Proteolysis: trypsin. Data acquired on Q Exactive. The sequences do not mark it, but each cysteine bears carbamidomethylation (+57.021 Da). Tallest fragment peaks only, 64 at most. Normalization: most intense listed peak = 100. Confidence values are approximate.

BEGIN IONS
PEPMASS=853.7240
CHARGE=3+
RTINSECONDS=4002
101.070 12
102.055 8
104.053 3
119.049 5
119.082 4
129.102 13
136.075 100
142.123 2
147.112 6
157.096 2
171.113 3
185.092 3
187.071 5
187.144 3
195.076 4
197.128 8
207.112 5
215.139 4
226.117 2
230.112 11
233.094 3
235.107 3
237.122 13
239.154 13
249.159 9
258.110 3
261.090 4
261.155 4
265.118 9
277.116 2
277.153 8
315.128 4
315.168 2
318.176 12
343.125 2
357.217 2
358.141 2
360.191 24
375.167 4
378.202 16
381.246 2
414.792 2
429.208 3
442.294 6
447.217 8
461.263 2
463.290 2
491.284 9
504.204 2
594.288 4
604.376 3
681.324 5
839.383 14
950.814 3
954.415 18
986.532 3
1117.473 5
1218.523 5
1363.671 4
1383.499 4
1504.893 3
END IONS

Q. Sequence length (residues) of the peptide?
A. 22 residues.

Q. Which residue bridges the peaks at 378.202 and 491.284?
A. The match is leucine or isoleucine (L/I): gap 113.082, residue mass 113.084.

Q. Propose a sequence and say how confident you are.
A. LTYIIMEGEQYTYDGTSFEGNK
Probability correct: 0.99
Alternative assignments: none

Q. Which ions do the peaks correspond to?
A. [(101.070, "imm(Q)"), (102.055, "imm(E)"), (104.053, "imm(M)"), (129.102, "y1-H2O+"), (136.075, "imm(Y)"), (147.112, "y1+"), (187.071, "int EG"), (187.144, "a2+"), (197.128, "b2-H2O+"), (207.112, "int SF-CO"), (215.139, "b2+"), (230.112, "int EQ-CO"), (233.094, "int ME-CO"), (235.107, "int SF"), (237.122, "int TY-CO"), (249.159, "int YI-CO"), (258.110, "int EQ"), (261.090, "int ME"), (261.155, "y2+"), (265.118, "int TY"), (277.116, "int FE"), (277.153, "int YI"), (315.128, "int GEQ"), (318.176, "y3+"), (360.191, "b3-H2O+"), (378.202, "b3+"), (429.208, "y4-H2O+"), (447.217, "y4+"), (463.290, "a4+"), (491.284, "b4+"), (594.288, "y5+"), (604.376, "b5+"), (681.324, "y6+"), (839.383, "y8+"), (954.415, "y9+"), (1117.473, "y10+"), (1218.523, "y11+")]

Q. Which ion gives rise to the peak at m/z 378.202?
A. m/z 378.202: b3+, the first 3 residues (LTY), charge 1+.

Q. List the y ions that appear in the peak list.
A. y1, y2, y3, y4, y5, y6, y8, y9, y10 and y11.